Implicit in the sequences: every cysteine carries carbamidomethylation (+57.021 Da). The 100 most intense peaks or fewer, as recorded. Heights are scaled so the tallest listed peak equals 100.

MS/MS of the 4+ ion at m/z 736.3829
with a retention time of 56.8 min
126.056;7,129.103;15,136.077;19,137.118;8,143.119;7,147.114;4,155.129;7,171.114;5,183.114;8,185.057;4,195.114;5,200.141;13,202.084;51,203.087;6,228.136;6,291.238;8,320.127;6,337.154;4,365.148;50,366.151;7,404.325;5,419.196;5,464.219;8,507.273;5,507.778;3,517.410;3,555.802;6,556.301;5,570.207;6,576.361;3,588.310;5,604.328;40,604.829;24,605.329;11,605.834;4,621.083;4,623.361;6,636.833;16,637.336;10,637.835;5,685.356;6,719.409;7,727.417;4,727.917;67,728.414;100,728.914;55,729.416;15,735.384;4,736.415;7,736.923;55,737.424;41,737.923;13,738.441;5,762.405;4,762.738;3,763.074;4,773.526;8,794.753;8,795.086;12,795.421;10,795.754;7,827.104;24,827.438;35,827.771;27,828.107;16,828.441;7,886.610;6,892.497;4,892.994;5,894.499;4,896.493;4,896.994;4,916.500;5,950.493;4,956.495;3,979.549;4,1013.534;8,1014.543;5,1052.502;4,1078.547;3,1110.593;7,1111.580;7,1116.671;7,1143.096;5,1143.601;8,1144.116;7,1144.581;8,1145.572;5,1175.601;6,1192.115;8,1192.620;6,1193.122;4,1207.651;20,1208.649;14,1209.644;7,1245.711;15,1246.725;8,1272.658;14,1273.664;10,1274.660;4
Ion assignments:
129.10 y1-H2O
136.08 Imm-Y
147.11 y1
185.06 b2-NH3
202.08 b2
203.09 b2+i
337.15 a3
365.15 b3
366.15 b3+i
464.22 b4
507.27 y9(2+)
507.78 y9(2+)+i
555.80 y10(2+)
556.30 y10(2+)+i
604.33 y11(2+)
604.83 y11(2+)+i
605.33 y11(2+)+2i
605.83 y11(2+)+3i
762.41 y20(3+)
762.74 y20(3+)+i
763.07 y20(3+)+2i
794.75 y21(3+)
795.09 y21(3+)+i
795.42 y21(3+)+2i
795.75 y21(3+)+3i
827.10 y22(3+)
827.44 y22(3+)+i
827.77 y22(3+)+2i
828.11 y22(3+)+3i
956.50 b17-H2O(2+)
1013.53 y9
1014.54 y9+i
1110.59 y10
1143.10 y20(2+)
1143.60 y20(2+)+i
1207.65 y11
1208.65 y11+i
1209.64 y11+2i
Best hit: SNYVPPPETYTTEKKPPPPELDMAIK, fairly confident
Modified residues: none | Calculated monoisotopic mass: 2941.4783 Da | Error: +8.2 ppm | Matched intensity: 41% | Protein match: UPF0690 protein C1orf52 (C1orf52, Q8N6N3) | Taxon: Homo sapiens | Neutral mass: 2941.502 Da | Residues whose order the peaks leave open: S1-N2, P7-K15, P18-I25

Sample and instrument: The origin of the sample is Homo sapiens. Conditions of this sample: extract: whole proteome; method: triplex SILAC (light/medium/heavy), basic reversed-phase fractionation, Q Exactive; silac mix: light lenalidomide 1 uM, medium lenalidomide 10 uM, heavy DMSO; fraction: 01. Protease used: trypsin. Fragmentation method: HCD.